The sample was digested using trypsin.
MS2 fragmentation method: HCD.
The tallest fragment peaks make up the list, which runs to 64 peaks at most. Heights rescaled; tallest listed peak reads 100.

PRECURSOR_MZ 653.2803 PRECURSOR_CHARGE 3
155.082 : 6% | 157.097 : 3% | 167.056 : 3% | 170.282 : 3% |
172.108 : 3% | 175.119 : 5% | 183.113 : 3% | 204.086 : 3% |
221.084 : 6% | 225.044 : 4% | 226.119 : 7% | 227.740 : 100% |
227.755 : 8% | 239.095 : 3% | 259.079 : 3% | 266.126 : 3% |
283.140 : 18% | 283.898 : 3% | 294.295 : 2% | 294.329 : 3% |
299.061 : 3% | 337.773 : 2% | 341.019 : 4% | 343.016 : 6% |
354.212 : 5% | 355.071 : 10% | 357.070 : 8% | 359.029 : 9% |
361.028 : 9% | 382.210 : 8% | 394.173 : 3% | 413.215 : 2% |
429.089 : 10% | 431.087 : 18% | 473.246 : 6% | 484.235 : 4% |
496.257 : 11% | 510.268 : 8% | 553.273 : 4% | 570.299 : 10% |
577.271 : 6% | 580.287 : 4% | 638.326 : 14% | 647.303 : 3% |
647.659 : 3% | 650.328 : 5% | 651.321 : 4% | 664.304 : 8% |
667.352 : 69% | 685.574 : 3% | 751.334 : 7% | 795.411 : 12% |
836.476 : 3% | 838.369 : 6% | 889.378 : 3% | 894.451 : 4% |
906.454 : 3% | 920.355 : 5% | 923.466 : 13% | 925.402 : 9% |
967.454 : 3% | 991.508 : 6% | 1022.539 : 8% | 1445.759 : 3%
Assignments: 175.119 is y1 +R | 577.271 is y5 | 664.304 is y6 +S | 751.334 is y7 +S | 838.369 is y8 +S | 925.402 is y9 +S | 920.355 is b10
Candidate peptides:
1. NSGNSSC(+57.02)GGVISSSSSNNSR [90%]
Mods: carbamidomethylation on C7 | Intensity explained: 9% | Bond coverage: 7 of 19 | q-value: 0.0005 | Observed mass: 1956.819 Da
Probable co-eluting peptide: GPQVQQPPPSNR (2+, m/z 652.84): 155.082 is b2 | 283.140 is b3 | 382.210 is b4 | 473.246 is y4 | 510.268 is b5 | 570.299 is y5 | 638.326 is b6 | 667.352 is y6 | 795.411 is y7 | 923.466 is y8 | 1022.539 is y9